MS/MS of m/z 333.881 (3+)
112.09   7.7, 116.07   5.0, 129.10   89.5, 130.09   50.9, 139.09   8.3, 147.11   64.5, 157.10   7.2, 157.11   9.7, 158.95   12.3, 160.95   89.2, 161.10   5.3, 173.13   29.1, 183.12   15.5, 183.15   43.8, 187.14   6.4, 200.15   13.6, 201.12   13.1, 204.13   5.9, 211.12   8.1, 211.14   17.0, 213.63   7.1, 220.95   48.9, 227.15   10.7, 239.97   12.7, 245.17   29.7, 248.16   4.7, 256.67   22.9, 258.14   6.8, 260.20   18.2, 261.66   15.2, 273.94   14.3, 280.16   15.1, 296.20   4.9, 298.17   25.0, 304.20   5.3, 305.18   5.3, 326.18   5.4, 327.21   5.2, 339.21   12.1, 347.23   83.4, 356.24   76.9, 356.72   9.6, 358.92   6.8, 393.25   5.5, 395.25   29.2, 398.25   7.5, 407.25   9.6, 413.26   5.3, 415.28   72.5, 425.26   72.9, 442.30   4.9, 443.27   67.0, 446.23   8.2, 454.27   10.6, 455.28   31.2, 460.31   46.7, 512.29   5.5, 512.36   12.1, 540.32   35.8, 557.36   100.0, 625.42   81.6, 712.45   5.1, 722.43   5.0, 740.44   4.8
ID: RAKSPISLK (0.99)
Modified residues: none | Molecular formula: C44H82N14O12 | Calculated mass: 998.6237 Da | Explained intensity: 65% | Bond coverage: 6 of 8 | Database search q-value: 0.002 | Source protein: Caspase recruitment domain-containing protein 11 (CARD11, Q9BXL7) | Protein's organism: Homo sapiens | Neutral mass: 998.621 Da | Order not shown by the fragments: R1-K3
What each peak is:
ion	m/z
imm(R-NH3)	112.09
y1-H2O	129.10
y1-NH3	130.09
y1	147.11
IS-CO internal	173.13
PI-CO internal	183.15
a2	200.15
IS internal	201.12
b2-NH3	211.12
PI internal	211.14
b4-NH3²⁺	213.63
y2	260.20
b5-H2O²⁺	261.66
SPI-H2O internal	280.16
SPI internal	298.17
b6²⁺	327.21
b3-NH3	339.21
y3	347.23
b3	356.24
y8-H2O²⁺	413.26
a4	415.28
b4-H2O	425.26
y4-H2O	442.30
b4	443.27
y4	460.31
b5	540.32
y5	557.36
a7	712.45
b7-H2O	722.43
b7	740.44

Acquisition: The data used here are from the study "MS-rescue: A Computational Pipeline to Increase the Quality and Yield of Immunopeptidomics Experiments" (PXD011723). organism=Homo sapiens. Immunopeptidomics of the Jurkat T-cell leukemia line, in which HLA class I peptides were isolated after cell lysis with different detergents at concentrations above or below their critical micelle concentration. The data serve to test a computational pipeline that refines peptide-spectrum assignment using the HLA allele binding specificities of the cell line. Prep note: protease digestion skipped. Spectra from Orbitrap Fusion Lumos.